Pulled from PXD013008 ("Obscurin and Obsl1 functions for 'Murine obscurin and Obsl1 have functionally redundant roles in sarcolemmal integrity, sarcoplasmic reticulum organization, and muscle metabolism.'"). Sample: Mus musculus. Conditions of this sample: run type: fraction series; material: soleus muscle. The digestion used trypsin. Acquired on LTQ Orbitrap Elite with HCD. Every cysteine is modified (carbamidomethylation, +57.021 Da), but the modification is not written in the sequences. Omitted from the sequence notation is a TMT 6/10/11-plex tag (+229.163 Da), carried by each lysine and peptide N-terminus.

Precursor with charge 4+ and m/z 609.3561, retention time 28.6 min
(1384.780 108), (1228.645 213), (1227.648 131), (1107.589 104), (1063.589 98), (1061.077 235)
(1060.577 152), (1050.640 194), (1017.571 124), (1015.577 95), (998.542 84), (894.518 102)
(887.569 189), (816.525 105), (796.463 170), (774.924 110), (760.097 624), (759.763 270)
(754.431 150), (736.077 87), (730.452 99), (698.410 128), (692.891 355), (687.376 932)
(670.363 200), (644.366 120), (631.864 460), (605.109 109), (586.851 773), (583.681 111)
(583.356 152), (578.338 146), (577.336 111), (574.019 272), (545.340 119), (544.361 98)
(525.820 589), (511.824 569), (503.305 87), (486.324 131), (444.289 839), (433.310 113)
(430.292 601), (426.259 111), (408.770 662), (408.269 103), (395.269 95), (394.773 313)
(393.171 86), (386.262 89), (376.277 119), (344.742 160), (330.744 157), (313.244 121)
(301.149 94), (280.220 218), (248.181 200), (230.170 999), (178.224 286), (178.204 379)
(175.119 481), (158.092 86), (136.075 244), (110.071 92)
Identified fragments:
ion	m/z
y1 +R	175.119
y7	687.376
y9^2 +QK	586.851
y10^2 +D	644.366
y11 +P	1384.780
y11^2	692.891
b2^2 +KT	344.742
b3 +Q	816.525
b3^2	408.770
b4 +A	887.569
b4^2	444.289
b5 +Y	1050.640
b5^2	525.820
b7^2 +PD	631.864
b9^3 +QK	583.356
y1-NH3	158.092
y7-NH3	670.363
y9-NH3^2	578.338
prec-NH3^4	605.109
internal TQA	301.149
internal QK	486.324
imm(Y)	136.075
whole tag	230.170
Rank 1: KTQAYPDQKPGTSGLR
Confidence: 0.99
Alternatives: none
Calculated mass: 2433.3948 Da; Mass error: +0.2 ppm; Intensity explained: 52%; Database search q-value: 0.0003; From protein: Phosphoglucomutase-1 (Pgm1, Q9D0F9); Position in protein: 8-23; Measured neutral mass: 2433.395 Da; Residues the ladder does not order: K1-T2, Q8-K9, P10-L15